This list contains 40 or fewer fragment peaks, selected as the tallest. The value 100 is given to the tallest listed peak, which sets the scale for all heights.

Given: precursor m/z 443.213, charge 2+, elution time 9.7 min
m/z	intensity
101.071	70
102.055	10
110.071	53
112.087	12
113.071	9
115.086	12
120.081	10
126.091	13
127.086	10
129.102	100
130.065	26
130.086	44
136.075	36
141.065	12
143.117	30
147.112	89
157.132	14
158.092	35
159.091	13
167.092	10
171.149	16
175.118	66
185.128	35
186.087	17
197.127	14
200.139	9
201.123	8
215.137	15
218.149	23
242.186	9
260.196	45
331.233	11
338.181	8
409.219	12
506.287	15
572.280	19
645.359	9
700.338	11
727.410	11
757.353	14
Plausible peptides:
1. [Carbamidomethyl]-AGQYAYR (85%)
Chemical formula: C39H56N12O12 | Theoretical neutral mass: 884.4141 Da | Share of listed intensity explained: 31% | Cleavages seen: 6 of 6 | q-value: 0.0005 | Precursor neutral mass: 884.411 Da
Fragment ions: a1 at 101.071, y1 at 175.118, imm. Y at 136.075, a2 at 158.092, y4 at 572.280, b2 at 186.087, y6 at 757.353, y3 at 409.219, imm. R-NH3 at 112.087, y5 at 700.338, y2 at 338.181

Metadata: Proteins were subjected to digestion with trypsin. Fragmentation was carried out by HCD, with Q Exactive HF as the instrument.